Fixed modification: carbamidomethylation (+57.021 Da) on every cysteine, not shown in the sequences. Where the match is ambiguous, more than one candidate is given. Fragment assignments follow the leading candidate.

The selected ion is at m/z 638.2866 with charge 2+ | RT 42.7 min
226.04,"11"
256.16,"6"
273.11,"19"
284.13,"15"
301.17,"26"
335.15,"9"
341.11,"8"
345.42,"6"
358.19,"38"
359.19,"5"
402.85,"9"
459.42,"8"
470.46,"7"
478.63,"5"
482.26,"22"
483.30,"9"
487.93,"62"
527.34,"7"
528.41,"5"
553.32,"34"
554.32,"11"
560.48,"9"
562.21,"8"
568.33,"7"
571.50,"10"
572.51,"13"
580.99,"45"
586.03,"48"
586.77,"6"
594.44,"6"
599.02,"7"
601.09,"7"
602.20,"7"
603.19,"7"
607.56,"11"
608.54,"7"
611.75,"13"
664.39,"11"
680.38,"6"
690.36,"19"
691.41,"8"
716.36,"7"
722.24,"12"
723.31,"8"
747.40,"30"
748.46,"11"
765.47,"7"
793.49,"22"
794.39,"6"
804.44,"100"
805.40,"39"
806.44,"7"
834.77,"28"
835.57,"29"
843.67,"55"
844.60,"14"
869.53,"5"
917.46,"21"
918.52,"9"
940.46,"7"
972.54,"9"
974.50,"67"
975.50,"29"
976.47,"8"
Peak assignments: {"335.15": "y(2)", "482.26": "y(3)", "553.32": "y(4)", "690.36": "y(5)", "747.40": "y(6)", "804.44": "y(7)", "402.85": "y(7)²⁺", "917.46": "y(8)", "459.42": "y(8)²⁺", "974.50": "y(9)", "487.93": "y(9)²⁺", "580.99": "y(10)²⁺", "301.17": "b(2)", "358.19": "b(3)", "722.24": "b(7)", "793.49": "b(8)", "940.46": "b(9)", "284.13": "b(2)-NH3", "341.11": "b(3)-NH3", "568.33": "b(6)-NH3", "273.11": "a(2)", "765.47": "a(8)", "359.19": "b(3) iso1", "483.30": "y(3) iso1", "554.32": "y(4) iso1", "691.41": "y(5) iso1", "748.46": "y(6) iso1", "794.39": "b(8) iso1", "805.40": "y(7) iso1", "918.52": "y(8) iso1", "975.50": "y(9) iso1"}
Proposed peptide: NWGLGGHAFCR as its M+1 isotope [about even]; N[Deamidated]WGLGGHAFCR [less likely]
The extra dalton could be deamidation or an isotope peak.

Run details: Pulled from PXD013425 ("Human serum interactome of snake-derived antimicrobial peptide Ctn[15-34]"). The sample was obtained from Homo sapiens. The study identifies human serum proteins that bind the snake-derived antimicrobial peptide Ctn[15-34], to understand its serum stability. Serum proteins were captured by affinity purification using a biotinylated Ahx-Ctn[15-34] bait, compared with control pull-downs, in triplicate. The sample: material: serum; extract: affinity purification. Proteins were proteolysed with trypsin. Instrument: LTQ Orbitrap Velos, CID. Fragment m/z values are accurate only to about 0.5.